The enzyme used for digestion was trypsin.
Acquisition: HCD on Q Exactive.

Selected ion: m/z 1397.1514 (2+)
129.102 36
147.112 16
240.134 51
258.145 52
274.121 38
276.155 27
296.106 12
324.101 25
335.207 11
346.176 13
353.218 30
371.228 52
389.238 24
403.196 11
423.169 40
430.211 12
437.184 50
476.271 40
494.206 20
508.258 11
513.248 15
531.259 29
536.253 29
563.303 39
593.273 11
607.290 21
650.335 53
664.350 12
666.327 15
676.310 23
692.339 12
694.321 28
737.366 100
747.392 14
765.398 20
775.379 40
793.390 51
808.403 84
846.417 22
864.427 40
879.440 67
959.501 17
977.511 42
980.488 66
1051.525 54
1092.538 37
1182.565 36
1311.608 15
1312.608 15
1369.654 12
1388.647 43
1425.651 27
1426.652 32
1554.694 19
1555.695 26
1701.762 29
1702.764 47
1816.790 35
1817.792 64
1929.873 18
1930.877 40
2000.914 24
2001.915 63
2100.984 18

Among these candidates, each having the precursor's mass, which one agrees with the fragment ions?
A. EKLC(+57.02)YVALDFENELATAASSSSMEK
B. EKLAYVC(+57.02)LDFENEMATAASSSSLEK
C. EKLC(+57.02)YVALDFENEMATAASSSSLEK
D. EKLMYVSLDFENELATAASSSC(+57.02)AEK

(C)
Match counts for b and y ions: 18 for A, 23 for B, 27 for C and 4 for D.

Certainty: 99%
Fragment ions: y1 +K (147.112), y2 +E (276.155), y3 +L (389.238), y4 +S (476.271), y5 +S (563.303), y6 +S (650.335), y7 +S (737.366), y8 +A (808.403), y9 +A (879.440), y10 +T (980.488), y11 +A (1051.525), y12 +M (1182.565), y13 +E (1311.608), y14 +N (1425.651), y15 +E (1554.694), y16 +F (1701.762), y17 +D (1816.790), y18 +L (1929.873), y19 +A (2000.914), b2 +EK (258.145), b3 +L (371.228), b4 +C(+57.02) (531.259), b5 +Y (694.321), b6 +V (793.390), b7 +A (864.427), b8 +L (977.511), b9 +D (1092.538), y1-18 (129.102), b2-18 (240.134), b3-18 (353.218), b4-18 (513.248), b5-18 (676.310), b6-18 (775.379), b7-18 (846.417), b8-18 (959.501), a5 (666.327), a6 (765.398), parent-17^2 (1388.647), internal LC(+57.02) (274.121), internal C(+57.02)Y-28 (296.106), internal C(+57.02)Y (324.101), internal C(+57.02)YV (423.169), internal LC(+57.02)Y (437.184), internal C(+57.02)YVA (494.206), internal LC(+57.02)YV (536.253), y13 13C (1312.608), y14 13C (1426.652), y15 13C (1555.695), y16 13C (1702.764), y17 13C (1817.792), y18 13C (1930.877)